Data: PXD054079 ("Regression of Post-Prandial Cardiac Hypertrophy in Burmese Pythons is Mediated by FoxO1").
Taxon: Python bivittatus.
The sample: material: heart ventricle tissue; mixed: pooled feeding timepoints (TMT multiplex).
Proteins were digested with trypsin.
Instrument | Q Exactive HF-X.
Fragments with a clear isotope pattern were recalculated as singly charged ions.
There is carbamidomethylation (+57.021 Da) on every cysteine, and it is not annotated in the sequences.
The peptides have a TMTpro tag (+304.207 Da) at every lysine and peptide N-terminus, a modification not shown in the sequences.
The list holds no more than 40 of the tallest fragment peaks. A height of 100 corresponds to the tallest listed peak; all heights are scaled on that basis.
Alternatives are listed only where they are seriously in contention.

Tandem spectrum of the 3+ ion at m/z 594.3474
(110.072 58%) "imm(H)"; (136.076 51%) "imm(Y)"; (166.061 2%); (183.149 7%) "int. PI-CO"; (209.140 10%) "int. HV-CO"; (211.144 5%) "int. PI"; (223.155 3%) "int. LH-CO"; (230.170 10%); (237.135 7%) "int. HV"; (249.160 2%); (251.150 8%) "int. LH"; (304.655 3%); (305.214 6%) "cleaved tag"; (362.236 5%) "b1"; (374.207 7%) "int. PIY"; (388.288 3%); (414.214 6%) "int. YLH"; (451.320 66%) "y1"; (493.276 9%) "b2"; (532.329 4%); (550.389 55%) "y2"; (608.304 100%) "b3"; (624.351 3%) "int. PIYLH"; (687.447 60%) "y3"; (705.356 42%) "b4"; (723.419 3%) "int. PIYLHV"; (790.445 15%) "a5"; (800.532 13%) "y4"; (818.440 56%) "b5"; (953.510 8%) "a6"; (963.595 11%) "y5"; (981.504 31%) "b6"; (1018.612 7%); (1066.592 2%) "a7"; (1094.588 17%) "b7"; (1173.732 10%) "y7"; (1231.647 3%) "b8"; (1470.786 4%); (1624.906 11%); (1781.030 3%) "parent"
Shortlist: {"GMDPIYLHVK": "99%"}
Taxon: Python bivittatus; Measured neutral mass: 1780.020 Da; Order taken from the database: none